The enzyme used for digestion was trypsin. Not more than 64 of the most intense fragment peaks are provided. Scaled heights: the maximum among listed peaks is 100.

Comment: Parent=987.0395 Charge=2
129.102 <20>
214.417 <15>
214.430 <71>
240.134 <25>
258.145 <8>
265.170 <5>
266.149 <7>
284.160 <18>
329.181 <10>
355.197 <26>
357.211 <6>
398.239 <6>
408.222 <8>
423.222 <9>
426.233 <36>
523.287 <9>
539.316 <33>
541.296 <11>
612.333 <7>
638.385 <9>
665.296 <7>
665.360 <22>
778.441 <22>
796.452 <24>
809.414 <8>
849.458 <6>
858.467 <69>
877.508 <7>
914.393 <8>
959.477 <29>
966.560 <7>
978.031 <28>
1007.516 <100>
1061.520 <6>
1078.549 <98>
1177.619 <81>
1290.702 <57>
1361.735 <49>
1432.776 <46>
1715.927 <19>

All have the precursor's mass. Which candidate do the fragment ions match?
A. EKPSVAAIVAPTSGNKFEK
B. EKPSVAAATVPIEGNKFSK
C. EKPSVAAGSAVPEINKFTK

EKPSVAAIVAPTSGNKFEK, candidate A. Matched fragment ions of the b and y series: 18 for A, 10 for B and 9 for C.

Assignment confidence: high
Annotation: 423.22: y3 +FEK, 665.36: y5 +NK, 809.41: y7 +SG, 1007.52: y9 +PT, 1078.55: y10 +A, 1177.62: y11 +V, 1290.70: y12 +I, 1361.74: y13 +A, 1432.78: y14 +A, 1715.93: y17 +PSV, 858.47: y17++, 258.15: b2 +EK, 355.20: b3 +P, 541.30: b5 +SV, 612.33: b6 +A, 796.45: b8 +AI, 966.56: b10 +VA, 849.46: b17++, 129.10: y1-H2O, 1061.52: y10-NH3, 240.13: b2-H2O, 523.29: b5-H2O, 778.44: b8-H2O, 877.51: b9-H2O, 978.03: parent-H2O++, 266.15: PSV-H2O internal, 284.16: PSV internal, 329.18: SVAA internal, 426.23: PSVAA internal, 539.32: PSVAAI internal